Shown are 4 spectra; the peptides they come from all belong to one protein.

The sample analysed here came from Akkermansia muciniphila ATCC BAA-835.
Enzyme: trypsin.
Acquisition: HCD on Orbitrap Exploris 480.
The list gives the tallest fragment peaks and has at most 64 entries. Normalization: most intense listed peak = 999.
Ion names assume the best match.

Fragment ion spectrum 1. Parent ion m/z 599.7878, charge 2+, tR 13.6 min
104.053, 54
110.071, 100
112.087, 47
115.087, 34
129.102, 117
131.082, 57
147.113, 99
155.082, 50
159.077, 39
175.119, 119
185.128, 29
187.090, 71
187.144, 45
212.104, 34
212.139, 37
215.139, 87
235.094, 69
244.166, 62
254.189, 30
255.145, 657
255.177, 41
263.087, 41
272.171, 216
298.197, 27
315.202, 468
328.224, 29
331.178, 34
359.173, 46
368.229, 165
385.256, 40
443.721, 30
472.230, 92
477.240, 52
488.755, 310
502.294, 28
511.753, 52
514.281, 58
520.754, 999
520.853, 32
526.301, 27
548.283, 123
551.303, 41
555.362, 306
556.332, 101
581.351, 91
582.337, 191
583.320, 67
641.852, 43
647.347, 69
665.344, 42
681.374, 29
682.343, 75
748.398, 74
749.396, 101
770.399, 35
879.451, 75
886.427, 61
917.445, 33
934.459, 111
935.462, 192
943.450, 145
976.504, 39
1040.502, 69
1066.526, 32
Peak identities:
y1+ +R	175.119
y4+ +TM(+15.99)K	551.303
y5+ +M	682.343
y7+ +GF	886.427
y7++	443.721
y8+ +G	943.450
y8++	472.230
y9+ +P	1040.502
y9++	520.754
b2+ +SA	159.077
y8-CH4SO+	879.451
y9-CH4SO+	976.504
y9-CH4SO++	488.755
y9-H2O++	511.753
a2+	131.082
internal PGG	212.104
internal PGGF	359.173
imm(M)	104.053
imm(R-NH3)	112.087
Call: SAPGGFMTM(+15.99)KR [strong, 95%] or SAPGGFM(+15.99)TMKR [very weak, 5%]
Same sequence; the site is what is uncertain.
Probable co-eluting peptide: MMGETVAGSASR, charge 2, m/z 598.77; its peaks: b2+ 263.087, y5+ 477.240, y6+ 548.283, y7+ 647.347, y8+ 748.398, y10+ 934.459

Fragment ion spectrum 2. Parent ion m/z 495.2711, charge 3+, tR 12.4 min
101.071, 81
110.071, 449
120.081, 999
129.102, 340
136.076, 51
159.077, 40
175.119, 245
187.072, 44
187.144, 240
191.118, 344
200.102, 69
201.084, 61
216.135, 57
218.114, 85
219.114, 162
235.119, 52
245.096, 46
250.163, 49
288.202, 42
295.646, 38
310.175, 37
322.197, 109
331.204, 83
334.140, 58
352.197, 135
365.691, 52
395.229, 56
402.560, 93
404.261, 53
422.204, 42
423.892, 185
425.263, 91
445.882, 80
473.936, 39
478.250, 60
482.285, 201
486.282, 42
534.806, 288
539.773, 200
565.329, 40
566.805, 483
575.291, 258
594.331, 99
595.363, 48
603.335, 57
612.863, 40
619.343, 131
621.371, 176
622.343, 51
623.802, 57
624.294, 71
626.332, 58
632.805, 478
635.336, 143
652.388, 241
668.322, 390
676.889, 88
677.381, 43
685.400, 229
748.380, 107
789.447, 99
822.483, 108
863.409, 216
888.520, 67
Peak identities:
y1+ +R	175.119
y3+ +LH	425.263
y5+ +GL	595.363
y6+ +G	652.388
y7+ +H	789.447
y7++	395.229
y8+ +V	888.520
y10++ +PM(+15.99)	566.805
y11++ +H	635.336
y11+++	423.892
b3+ +TLH	352.197
y10-CH4SO++	534.806
y11-CH4SO++	603.335
a2+	187.144
parent-CH4SO+++	473.936
imm(H)	110.071
Call: TLHPM(+15.99)VHGGLLHR [very strong, 98%]

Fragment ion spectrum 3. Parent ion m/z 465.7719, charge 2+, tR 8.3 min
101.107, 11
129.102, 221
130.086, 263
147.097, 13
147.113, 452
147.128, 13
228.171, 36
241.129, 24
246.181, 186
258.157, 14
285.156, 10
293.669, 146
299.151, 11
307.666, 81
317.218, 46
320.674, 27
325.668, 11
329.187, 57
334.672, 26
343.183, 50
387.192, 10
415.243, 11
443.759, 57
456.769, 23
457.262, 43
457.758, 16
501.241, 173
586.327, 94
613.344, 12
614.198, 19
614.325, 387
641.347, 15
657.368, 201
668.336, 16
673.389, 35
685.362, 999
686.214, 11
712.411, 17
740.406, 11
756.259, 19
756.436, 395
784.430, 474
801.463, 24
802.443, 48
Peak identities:
y1+ +K	147.113
y2+ +V	246.181
y3+ +A	317.218
y6+ +ENL	673.389
y7++ +R	415.243
b2+ +TR	258.157
b4+ +EN	501.241
b5+ +L	614.325
b5++	307.666
b6+ +A	685.362
b6++	343.183
b7+ +V	784.430
y1-H2O+	129.102
y1-NH3+	130.086
y2-H2O+	228.171
b2-NH3+	241.129
b5-NH3++	299.151
b6-NH3+	668.336
b6-NH3++	334.672
a5+	586.327
a6+	657.368
a7+	756.436
parent-H2O++	456.769
parent-NH3++	457.262
imm(K)	101.107
Call: TRENLAVK [very strong, 99%]

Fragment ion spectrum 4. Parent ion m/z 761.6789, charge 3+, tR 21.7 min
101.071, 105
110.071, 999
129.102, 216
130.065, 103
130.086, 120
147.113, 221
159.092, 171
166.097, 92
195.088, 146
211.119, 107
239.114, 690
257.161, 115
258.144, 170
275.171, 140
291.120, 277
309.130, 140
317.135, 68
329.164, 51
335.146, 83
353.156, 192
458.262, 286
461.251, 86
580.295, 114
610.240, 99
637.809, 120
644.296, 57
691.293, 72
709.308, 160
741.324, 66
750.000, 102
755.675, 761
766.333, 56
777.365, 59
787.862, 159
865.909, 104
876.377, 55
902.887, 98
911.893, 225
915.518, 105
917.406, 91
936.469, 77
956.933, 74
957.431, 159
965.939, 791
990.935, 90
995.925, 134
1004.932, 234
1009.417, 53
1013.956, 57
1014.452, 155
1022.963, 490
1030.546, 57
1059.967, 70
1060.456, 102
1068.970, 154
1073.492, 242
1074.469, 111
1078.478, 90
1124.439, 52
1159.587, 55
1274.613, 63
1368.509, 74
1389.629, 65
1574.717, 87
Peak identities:
y1+ +K	147.113
y2+ +Q	275.171
y3+ +W	461.251
y7+	915.518
y7++	458.262
y8+ +D	1030.546
y9+ +E	1159.587
y9++	580.295
y10+ +D	1274.613
y10++	637.809
y11+ +D	1389.629
y13+ +GQ	1574.717
y13++	787.862
y15++ +GV	865.909
y16++ +C	917.406
y17++ +P	965.939
y17+++	644.296
y18++ +N	1022.963
y19++ +T	1073.492
b2+ +HT	239.114
b3+ +N	353.156
b6+ +PCG	610.240
b7+ +V	709.308
b8+ +G	766.333
b10+ +QD	1009.417
b11+ +D	1124.439
b13+ +ED	1368.509
b16++ +LRN	876.377
b17++ +A	911.893
b18++ +W	1004.932
b19++ +Q	1068.970
y1-H2O+	129.102
y1-NH3+	130.086
y2-H2O+	257.161
y2-NH3+	258.144
y17-H2O++	956.933
y17-NH3++	957.431
y18-H2O++	1013.956
y18-NH3++	1014.452
b3-H2O+	335.146
b7-H2O+	691.293
b17-H2O++	902.887
b18-H2O++	995.925
b19-NH3++	1060.456
a2+	211.119
parent-H2O+++	755.675
imm(Q)	101.071
imm(H)	110.071
imm(W)	159.092
Call: HTNPCGVGQDDEDLRNAWQK [very strong, 99%]

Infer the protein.
Bifunctional purine biosynthesis protein PurH (purH, B2URE6).

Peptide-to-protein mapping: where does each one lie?
TLHPMVHGGLLHR (66-78), TRENLAVK (169-176), HTNPCGVGQDDEDLRNAWQK (270-289), SAPGGFMTMKR (365-375).

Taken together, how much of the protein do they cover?
Coverage: 52 of 515 residues, 10%.